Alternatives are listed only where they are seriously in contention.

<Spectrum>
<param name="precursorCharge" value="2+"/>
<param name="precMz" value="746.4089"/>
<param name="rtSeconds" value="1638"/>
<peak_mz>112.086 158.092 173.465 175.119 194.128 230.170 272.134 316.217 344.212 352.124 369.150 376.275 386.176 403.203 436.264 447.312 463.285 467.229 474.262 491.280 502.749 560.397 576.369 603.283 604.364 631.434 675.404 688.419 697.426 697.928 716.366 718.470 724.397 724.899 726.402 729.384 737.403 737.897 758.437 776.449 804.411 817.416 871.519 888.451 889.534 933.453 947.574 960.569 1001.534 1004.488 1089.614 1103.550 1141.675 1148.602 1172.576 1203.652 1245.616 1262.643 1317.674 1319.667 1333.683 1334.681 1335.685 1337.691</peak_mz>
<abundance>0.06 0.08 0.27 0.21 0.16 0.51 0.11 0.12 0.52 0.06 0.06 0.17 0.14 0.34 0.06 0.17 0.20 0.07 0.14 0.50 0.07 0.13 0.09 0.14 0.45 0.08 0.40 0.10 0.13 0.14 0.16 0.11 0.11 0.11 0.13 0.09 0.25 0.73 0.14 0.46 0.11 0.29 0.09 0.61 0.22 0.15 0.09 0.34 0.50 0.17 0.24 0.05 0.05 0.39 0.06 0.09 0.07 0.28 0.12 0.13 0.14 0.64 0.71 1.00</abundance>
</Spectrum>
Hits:
#1 (tmt)-NFLATLAENNR - firm
Mods: a TMT 6/10/11-plex tag on the N-terminus
Chemical formula: C62[13C]4H107N18[15N]O20
Mass error: -0.8 ppm
Intensity explained: 58%
Source protein: ATP synthase subunit 5, mitochondrial (CTHT_0005850, G0RY90)
Position in protein: 117-127
Species: Chaetomium thermophilum
Precursor neutral mass: 1490.803 Da
Peak assignments:
| m/z | ion |
|---|---|
| 737.897 | p-NH3++ |
| 888.451 | y8+ |
| 344.212 | b1+ |
| 230.170 | intact tag |
| 1001.534 | y9+ |
| 491.280 | b2+ |
| 776.449 | b5+ |
| 604.364 | b3+ |
| 675.404 | b4+ |
| 1148.602 | y10+ |
| 403.203 | y3+ |
| 960.569 | b7+ |
| 817.416 | y7+ |
| 737.403 | p-H2O++ |
| 1089.614 | b8+ |
| 889.534 | b6+ |
| 175.119 | y1+ |
| 463.285 | a2+ |
| 716.366 | y6+ |
| 603.283 | y5+ |
| 758.437 | b5-H2O+ |
| 386.176 | y3-NH3+ |
| 316.217 | a1+ |
| 272.134 | y2-NH3+ |
| 576.369 | a3+ |
| 1203.652 | b9+ |
| 871.519 | b6-H2O+ |
| 158.092 | y1-NH3+ |
| 112.086 | imm. R-NH3 |

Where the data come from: Sampled organism(s): Thermochaetoides thermophila. The sample: strain: CGMCC 3.17990; material: mycelium; medium: CCM medium; time: 3 days growth; temperature: 30, 50 and 55 °C mixed in one TMT set; fraction: 3. Proteins were cut into peptides with trypsin. The peptide ions were fragmented by HCD; the mass spectrometer was Q Exactive Plus.